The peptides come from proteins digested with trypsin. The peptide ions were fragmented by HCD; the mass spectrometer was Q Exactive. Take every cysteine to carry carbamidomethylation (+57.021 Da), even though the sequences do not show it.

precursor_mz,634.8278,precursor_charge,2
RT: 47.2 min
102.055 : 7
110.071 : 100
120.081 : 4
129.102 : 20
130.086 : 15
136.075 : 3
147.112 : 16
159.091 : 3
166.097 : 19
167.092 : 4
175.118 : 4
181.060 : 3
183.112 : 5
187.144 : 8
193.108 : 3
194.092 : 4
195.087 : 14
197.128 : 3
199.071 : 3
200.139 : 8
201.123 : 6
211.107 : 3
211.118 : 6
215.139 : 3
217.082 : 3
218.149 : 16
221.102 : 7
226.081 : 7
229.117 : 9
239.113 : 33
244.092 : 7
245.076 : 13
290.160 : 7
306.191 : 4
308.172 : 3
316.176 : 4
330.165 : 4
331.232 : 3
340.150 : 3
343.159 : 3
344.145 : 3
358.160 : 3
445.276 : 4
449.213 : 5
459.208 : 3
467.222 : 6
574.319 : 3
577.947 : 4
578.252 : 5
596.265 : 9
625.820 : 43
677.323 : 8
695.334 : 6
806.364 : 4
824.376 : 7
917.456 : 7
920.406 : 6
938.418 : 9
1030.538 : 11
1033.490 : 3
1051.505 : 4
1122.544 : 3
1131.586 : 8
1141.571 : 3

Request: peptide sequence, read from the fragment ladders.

Precursor m/z 634.8278, charge 2+, neutral mass 1267.641 Da.

From the C-terminus, the y series, with water plus one proton (19.018) as its origin:
y1 147.112: +128.094 = K
y2 218.149: +71.037 = A
y3 331.232: +113.083 = L/I
y4 445.276: +114.044 = N
y5 574.319: +129.043 = E
y ion 917.456: +343.137 = a gap that this step does not resolve
y ion 1030.538: +113.082 = L/I
y ion 1131.586: +101.048 = T
Mass difference, last y ion to MH+: 137.06 = H

b ions: N-terminus first, starting mass one proton (1.007):
b2 239.113: +238.106 = tentatively H + T, order unknown
b4 467.222: +228.109 = tentatively D + L/I, or E + V, or M + P, order unknown
b5 596.265: +129.043 = E
b6 695.334: +99.069 = V
b7 824.376: +129.042 = E
b8 938.418: +114.042 = N
b9 1051.505: +113.087 = L/I
b10 1122.544: +71.039 = A
MH+ less water exceeds the last b ion by 128.09, corresponding to K

Joining the ladders at b 467.222 and y 917.456: 115.02 = D

HTIDEVENIAK, calculated mass 1267.641 Da, is the peptide that was matched. The masses do not tell L from I, so that choice is not read from the ladders.

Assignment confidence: 99%
Ion assignments:
mz,ion
102.055,Imm-E
110.071,Imm-H
129.102,y1-H2O
130.086,y1-NH3
147.112,y1
187.144,internal TI-CO
197.128,internal TI-H2O
200.139,y2-H2O
201.123,y2-NH3
211.118,a2
215.139,internal TI
217.082,internal DE-CO
218.149,y2
221.102,b2-H2O
226.081,internal EN-H2O
229.117,internal ID
239.113,b2
244.092,internal EN
245.076,internal DE
330.165,internal TID
331.232,y3
340.150,internal IDE-H2O
343.159,internal VEN
344.145,internal DEV
358.160,internal IDE
445.276,y4
449.213,b4-H2O
459.208,internal TIDE
467.222,b4
574.319,y5
578.252,b5-H2O
596.265,b5
625.820,precursor-H2O^2
677.323,b6-H2O
695.334,b6
806.364,b7-H2O
824.376,b7
917.456,y8
920.406,b8-H2O
938.418,b8
1030.538,y9
1033.490,b9-H2O
1051.505,b9
1122.544,b10
1131.586,y10